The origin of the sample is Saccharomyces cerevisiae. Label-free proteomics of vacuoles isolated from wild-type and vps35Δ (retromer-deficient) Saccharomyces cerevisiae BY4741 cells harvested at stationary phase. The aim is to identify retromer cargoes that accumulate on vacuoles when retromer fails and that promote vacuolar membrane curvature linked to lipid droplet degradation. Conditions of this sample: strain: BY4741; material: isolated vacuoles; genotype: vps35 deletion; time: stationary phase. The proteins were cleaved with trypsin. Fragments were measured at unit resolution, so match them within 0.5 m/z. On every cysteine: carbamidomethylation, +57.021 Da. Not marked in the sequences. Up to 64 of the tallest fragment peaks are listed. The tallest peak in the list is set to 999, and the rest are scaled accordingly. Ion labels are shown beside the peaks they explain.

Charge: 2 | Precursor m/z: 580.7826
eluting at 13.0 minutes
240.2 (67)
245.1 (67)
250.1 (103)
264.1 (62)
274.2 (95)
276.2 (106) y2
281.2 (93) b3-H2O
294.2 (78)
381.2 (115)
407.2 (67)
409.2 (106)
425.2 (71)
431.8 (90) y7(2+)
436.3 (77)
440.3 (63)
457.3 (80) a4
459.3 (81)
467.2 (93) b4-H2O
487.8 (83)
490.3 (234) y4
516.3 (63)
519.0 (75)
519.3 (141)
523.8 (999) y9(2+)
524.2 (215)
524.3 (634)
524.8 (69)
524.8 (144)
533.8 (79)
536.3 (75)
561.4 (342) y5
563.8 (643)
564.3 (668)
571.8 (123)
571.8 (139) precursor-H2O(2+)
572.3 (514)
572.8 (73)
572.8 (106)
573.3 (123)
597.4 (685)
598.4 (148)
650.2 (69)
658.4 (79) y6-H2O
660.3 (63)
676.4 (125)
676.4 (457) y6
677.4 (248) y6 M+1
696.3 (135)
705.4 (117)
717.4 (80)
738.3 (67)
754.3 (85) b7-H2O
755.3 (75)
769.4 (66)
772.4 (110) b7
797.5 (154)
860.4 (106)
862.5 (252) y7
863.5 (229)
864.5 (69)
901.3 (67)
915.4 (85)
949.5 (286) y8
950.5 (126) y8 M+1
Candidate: NPSWDATIEK
Certainty: 99%
Other contenders: nothing close
PTMs: none
Calculated monoisotopic mass: 1159.5510 Da
Error: -0.3 ppm
Cleavages seen: 8 of 9
Measured neutral mass: 1159.551 Da
Residues the ladder does not order: E9-K10